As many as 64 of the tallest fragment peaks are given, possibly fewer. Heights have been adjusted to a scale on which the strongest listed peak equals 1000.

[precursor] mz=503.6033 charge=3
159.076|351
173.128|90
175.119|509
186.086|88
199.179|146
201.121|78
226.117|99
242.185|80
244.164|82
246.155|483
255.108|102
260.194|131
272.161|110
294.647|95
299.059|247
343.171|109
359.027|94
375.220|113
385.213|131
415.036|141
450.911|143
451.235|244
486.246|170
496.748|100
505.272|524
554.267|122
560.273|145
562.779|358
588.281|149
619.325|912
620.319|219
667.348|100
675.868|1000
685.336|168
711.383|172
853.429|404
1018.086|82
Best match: SALIDRPAPHFER
Conf.: near certain
Calculated mass: 1507.7896 Da
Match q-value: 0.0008
Observed mass: 1507.788 Da
Termini: one end was not made by the enzyme
Stretches of unproven order: P7-A8, F11-E12
What each peak is:
- 159.076: b2
- 175.119: y1
- 226.117: y3^2
- 244.164: a3
- 272.161: b3
- 294.647: y4^2
- 343.171: y5^2
- 450.911: y11^3
- 451.235: y3
- 496.748: y8-NH3^2
- 505.272: y8^2
- 554.267: y9-NH3^2
- 562.779: y9^2
- 588.281: y4
- 619.325: y10^2
- 667.348: y11-NH3^2
- 675.868: y11^2
- 685.336: y5
- 711.383: y12^2
- 853.429: y7

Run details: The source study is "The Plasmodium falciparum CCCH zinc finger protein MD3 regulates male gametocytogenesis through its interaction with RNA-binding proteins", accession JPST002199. Recorded for this sample: organism: Plasmodium falciparum. Digest: trypsin. Fragmentation method: HCD.